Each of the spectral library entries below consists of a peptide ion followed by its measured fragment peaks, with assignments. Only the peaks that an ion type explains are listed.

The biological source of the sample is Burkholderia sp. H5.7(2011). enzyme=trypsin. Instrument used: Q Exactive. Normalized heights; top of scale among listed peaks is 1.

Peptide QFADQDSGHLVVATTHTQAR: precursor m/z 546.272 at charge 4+
175.1194, 0.390 (y(1)+)
187.0723, 0.216 (int AD)
248.1392, 0.254 (a(2)+)
306.6646, 0.354 (y(5)++)
374.2155, 0.235 (y(3)+)
438.2098, 0.388 (int HTQA)
443.2305, 0.242 (y(8)++)
475.2633, 1.000 (y(4)+)
484.6975, 0.389 (b(9)-H2O++)
492.7670, 0.235 (y(9)++)
493.2695, 0.249 (y(14)+++)
541.2400, 0.339 (b(10)-H2O++)
590.7725, 0.279 (b(11)-H2O++)
612.3230, 0.656 (y(5)+)
687.2793, 0.211 (b(6)-H2O+)
713.3701, 0.422 (y(6)+)
814.4210, 0.471 (y(7)+)
845.3969, 0.357 (b(16)-H2O++)
885.4562, 0.557 (y(8)+)
984.5257, 0.426 (y(9)+)
1083.5958, 0.228 (y(10)+)
Confidence: 0.99

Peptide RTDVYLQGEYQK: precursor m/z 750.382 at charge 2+
129.1025, 0.596 (y(1)-H2O+)
130.0866, 0.371 (y(1)-NH3+)
136.0759, 1.000 (imm. Y)
147.1130, 0.567 (y(1)+)
187.0713, 0.131 (int GE)
257.1614, 0.366 (y(2)-H2O+)
258.1439, 0.586 (y(2)-NH3+)
275.1715, 0.349 (y(2)+)
292.1292, 0.284 (int YQ)
373.1834, 0.589 (b(3)+)
438.2350, 0.394 (y(3)+)
472.2531, 0.229 (b(4)+)
624.3011, 0.247 (y(5)+)
635.3140, 0.362 (b(5)+)
741.8730, 0.254 (parent-NH3++)
748.4008, 0.414 (b(6)+)
876.4603, 0.347 (b(7)+)
933.4878, 0.167 (b(8)+)
1062.5234, 0.635 (b(9)+)
1225.5909, 0.138 (b(10)+)
Confidence: 0.99

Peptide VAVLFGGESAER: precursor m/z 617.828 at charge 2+
86.0972, 0.200 (imm. L/I)
120.0811, 0.125 (imm. F)
143.1181, 0.209 (a(2)+)
171.1131, 0.671 (b(2)+)
175.1193, 0.172 (y(1)+)
185.1652, 0.140 (int VL-CO)
213.1600, 0.100 (int VL)
233.1647, 0.073 (int LF-CO)
261.1599, 0.051 (int LF)
270.1814, 0.565 (b(3)+)
284.1968, 0.094 (int AVL)
318.1813, 0.049 (int LFG)
355.2708, 0.053 (a(4)+)
360.2289, 0.061 (int VLF)
375.1992, 0.028 (y(3)+)
383.2661, 0.060 (b(4)+)
426.6947, 0.027 (y(8)++)
431.2650, 0.070 (int AVLF)
462.2317, 0.124 (y(4)+)
591.2735, 0.028 (y(5)+)
648.2963, 0.151 (y(6)+)
705.3168, 0.828 (y(7)+)
852.3857, 1.000 (y(8)+)
965.4708, 0.474 (y(9)+)
1064.5416, 0.127 (y(10)+)
Confidence: 0.99

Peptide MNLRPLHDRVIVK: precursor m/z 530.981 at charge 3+
110.0713, 0.219 (imm. H)
129.1022, 0.755 (y(1)-H2O+)
130.0862, 0.691 (y(1)-NH3+)
147.1126, 0.706 (y(1)+)
246.0903, 0.120 (b(2)+)
246.1803, 0.164 (y(2)+)
515.2790, 0.097 (b(4)+)
525.3045, 0.239 (parent-NH3+++)
567.3035, 0.297 (b(9)++)
616.8342, 0.302 (b(10)++)
673.3792, 1.000 (b(11)++)
721.9347, 0.150 (y(12)-NH3++)
722.9128, 0.877 (b(12)++)
729.4655, 0.061 (y(6)+)
730.4461, 0.712 (y(12)++)
Confidence: 0.99